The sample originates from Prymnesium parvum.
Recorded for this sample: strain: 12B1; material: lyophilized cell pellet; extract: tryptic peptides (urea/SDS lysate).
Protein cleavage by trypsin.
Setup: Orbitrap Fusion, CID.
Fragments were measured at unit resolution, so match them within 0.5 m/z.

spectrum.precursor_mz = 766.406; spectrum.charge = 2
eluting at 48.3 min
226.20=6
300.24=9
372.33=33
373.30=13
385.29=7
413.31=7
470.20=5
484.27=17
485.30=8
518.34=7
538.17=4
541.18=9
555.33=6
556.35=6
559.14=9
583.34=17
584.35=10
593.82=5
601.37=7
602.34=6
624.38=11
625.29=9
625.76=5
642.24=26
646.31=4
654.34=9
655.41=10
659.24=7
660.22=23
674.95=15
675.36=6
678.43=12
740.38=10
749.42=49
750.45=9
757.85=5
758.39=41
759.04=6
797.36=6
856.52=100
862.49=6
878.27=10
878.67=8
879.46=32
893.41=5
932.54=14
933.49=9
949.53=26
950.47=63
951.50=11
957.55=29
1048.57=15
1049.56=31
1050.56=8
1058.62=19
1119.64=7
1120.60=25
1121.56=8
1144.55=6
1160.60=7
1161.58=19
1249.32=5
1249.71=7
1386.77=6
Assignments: 372.33 [y3]; 601.37 [y5]; 949.53 [y8]; 1048.57 [y9]; 1119.64 [y10]; 413.31 [b4]; 484.27 [b5]; 583.34 [b6]; 654.34 [b7]; 1160.60 [b11]; 470.20 [y4-NH3]; 932.54 [y8-NH3]; 385.29 [a4]; 555.33 [a6]; 758.39 [prec-NH3++]; 485.30 [b5 iso1]; 933.49 [y8-NH3 iso1]
Best match: AIVEAVANYNDPKK
ID confidence: 0.99
Molecular formula: C68H110N18O22 | Calculated mass: 1530.8042 Da | Explained intensity: 25% | Backbone bonds with an ion: 6 of 13 | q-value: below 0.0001 | Order not shown by the fragments: A1-E4, N8-Y9, N10-D11, P12-K14